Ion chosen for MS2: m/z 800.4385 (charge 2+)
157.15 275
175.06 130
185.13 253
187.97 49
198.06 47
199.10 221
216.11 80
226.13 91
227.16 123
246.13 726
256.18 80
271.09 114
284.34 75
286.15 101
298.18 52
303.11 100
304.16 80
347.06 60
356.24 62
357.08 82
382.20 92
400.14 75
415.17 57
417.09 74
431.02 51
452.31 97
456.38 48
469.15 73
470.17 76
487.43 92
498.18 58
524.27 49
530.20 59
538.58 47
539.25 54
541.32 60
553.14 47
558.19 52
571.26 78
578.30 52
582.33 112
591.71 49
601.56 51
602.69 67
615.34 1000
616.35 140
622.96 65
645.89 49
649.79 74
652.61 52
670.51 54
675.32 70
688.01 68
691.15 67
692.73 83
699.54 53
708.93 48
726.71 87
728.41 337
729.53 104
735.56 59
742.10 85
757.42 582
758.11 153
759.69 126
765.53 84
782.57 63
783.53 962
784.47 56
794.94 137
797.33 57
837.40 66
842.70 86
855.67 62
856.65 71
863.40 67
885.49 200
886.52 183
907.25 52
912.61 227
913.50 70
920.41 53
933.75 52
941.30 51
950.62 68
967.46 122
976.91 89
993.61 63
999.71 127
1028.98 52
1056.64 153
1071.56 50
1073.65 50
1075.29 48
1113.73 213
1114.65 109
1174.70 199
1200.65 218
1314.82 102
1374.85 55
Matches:
* AITNSGGSLALPTIER (prob. 0.99)
Modified residues: none
Formula: C68H118N20O24
Error: -0.2 ppm
From protein: Putative AMP-dependent synthetase and ligase (TK0001_2278, A0A2N9ANY6)
Taxon: Methylorubrum extorquens
Peak identities: y1 at 175.06; y2 at 304.16; y5 at 615.34; y6 at 728.41; y8 at 912.61; y9 at 999.71; y10 at 1056.64; y11 at 1113.73; y12 at 1200.65; y13 at 1314.82; b2 at 185.13; b3 at 286.15; b4-H2O at 382.20; b5-H2O at 469.15; b5-NH3 at 470.17; b9-H2O at 783.53; b11-H2O at 967.46; a2 or y1-H2O at 157.15; y5 iso1 at 616.35; y6 iso1 at 729.53; y8 iso1 at 913.50; y11 iso1 at 1114.65

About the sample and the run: The origin of the sample is Methylorubrum extorquens PA1. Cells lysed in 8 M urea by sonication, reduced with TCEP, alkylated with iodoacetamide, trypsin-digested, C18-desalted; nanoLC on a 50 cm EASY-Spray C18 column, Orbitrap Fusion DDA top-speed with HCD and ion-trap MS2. Experimental condition: strain: PA1; material: bacterial cells. Digest: trypsin. Fragmentation by HCD; spectra measured on Orbitrap Fusion. The fragment scans are low resolution (about ±0.5 m/z).